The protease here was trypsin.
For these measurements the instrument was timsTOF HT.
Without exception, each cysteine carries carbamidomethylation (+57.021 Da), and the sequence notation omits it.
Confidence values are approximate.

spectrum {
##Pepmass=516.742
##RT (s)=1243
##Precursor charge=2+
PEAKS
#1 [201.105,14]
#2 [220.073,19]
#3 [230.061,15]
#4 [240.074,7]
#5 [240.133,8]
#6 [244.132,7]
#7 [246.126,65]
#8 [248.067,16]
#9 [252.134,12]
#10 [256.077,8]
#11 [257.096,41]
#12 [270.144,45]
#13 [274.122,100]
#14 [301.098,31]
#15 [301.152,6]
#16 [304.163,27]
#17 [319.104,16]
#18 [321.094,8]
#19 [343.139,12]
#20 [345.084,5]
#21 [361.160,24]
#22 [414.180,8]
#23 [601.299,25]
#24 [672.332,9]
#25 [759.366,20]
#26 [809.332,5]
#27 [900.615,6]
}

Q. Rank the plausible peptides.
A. LCSAPAEER
Conf.: confident, 99%

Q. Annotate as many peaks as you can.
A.
y2	304.163
y5	601.299
y5^2	301.152
y6	672.332
y7	759.366
b2	274.122
b3	361.160
b4-H2O	414.180
a2	246.126
int APA	240.133

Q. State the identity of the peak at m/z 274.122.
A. The peak at m/z 274.122 belongs to b2, i.e. the first 2 residues (LC), charge 1+.

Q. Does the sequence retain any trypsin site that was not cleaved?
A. No missed sites.

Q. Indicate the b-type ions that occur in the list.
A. b2 and b3.